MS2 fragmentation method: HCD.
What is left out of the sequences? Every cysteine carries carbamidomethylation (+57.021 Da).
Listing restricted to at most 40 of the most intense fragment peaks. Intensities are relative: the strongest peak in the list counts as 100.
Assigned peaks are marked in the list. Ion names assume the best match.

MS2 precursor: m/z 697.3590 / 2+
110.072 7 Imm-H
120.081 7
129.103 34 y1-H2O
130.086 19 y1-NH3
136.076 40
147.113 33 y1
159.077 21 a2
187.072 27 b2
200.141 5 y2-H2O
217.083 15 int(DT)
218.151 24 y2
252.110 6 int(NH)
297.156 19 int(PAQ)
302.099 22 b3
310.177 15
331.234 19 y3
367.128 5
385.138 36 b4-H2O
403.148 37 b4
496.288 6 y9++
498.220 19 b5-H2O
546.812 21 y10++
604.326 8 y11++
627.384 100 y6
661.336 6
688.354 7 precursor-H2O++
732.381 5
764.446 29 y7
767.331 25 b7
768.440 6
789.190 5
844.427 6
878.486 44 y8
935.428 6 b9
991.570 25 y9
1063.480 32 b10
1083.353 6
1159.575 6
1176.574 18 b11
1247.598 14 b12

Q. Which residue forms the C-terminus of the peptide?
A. Lysine, symbol K.

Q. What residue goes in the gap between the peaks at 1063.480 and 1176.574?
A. Difference 113.094, in line with leucine or isoleucine (L/I) (residue mass 113.084).

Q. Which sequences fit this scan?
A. DADTINHPAQLAK - confident

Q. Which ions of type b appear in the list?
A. b2, b3, b4, b7, b9, b10, b11 and b12.

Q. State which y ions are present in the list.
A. y1, y2, y3, y6, y7, y8, y9, y10 and y11.

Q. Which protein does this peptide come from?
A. Voltage-dependent L-type calcium channel subunit beta-3 (CACNB3, P54284), residues 270 to 282.